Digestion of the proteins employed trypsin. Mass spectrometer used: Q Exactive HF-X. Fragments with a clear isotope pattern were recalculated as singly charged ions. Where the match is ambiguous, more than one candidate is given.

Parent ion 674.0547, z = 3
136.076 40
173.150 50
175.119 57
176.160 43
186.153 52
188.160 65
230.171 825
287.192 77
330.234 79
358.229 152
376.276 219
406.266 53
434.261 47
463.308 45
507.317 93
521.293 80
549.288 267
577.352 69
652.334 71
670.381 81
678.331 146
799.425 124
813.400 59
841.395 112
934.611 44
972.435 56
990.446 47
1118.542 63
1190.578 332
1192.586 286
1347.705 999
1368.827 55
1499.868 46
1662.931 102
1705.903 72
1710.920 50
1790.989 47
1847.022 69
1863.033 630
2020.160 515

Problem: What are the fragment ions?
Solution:
376.276  y1
463.308  y2
577.352  y3
934.611  y4
1368.827  y8
1499.868  y9
1662.931  y10
358.229  b1
521.293  b2
652.334  b3
330.234  a1
2020.160  precursor
136.076  immonium Y
230.171  whole tag

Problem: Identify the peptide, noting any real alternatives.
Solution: (tmt)-QYMFSSLK(tmt)NSK(tmt)
Assignment confidence: confident

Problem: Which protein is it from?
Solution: X-ray repair cross-complementing protein 5 (XRCC5, P13010), residues 432 to 442.

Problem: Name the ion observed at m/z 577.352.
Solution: Identity of m/z 577.352: y3 - the last 3 residues (NSK), charge 1+.

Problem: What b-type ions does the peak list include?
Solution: b1, b2 and b3.